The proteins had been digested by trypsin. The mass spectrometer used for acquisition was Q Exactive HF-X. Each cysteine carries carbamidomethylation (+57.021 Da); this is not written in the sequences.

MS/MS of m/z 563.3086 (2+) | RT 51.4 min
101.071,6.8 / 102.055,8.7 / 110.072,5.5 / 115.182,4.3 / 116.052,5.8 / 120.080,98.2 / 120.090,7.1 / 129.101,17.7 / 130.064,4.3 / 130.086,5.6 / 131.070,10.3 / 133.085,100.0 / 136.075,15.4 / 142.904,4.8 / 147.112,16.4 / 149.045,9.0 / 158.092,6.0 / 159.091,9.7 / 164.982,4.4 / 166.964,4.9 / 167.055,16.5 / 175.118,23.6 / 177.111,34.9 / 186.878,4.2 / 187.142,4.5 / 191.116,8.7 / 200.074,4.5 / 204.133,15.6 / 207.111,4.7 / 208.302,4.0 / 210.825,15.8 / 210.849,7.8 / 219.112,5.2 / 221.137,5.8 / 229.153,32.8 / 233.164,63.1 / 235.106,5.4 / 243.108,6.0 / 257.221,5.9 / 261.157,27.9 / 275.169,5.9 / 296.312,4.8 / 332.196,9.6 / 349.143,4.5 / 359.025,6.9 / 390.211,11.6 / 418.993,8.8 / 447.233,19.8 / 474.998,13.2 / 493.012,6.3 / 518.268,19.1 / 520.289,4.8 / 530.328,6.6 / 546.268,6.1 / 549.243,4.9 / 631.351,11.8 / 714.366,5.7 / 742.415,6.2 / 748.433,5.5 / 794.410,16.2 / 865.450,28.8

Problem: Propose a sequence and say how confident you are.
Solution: LFAYLAGWGK, 99%

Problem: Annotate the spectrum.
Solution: 147.11 y1; 204.13 y2; 390.21 y3; 447.23 y4; 518.27 y5; 631.35 y6; 794.41 y7; 865.45 y8; 261.16 b2; 332.20 b3; 129.10 y1-18; 130.09 y1-17; 233.16 a2; 191.12 internal FA-28; 207.11 internal AY-28; 219.11 internal FA; 235.11 internal AY; 120.08 imm. F; 136.08 imm. Y; 159.09 imm. W

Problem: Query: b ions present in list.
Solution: b2 and b3.

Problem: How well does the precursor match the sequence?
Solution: The theoretical value, m/z 563.3082, yields a relative error of +0.7 ppm.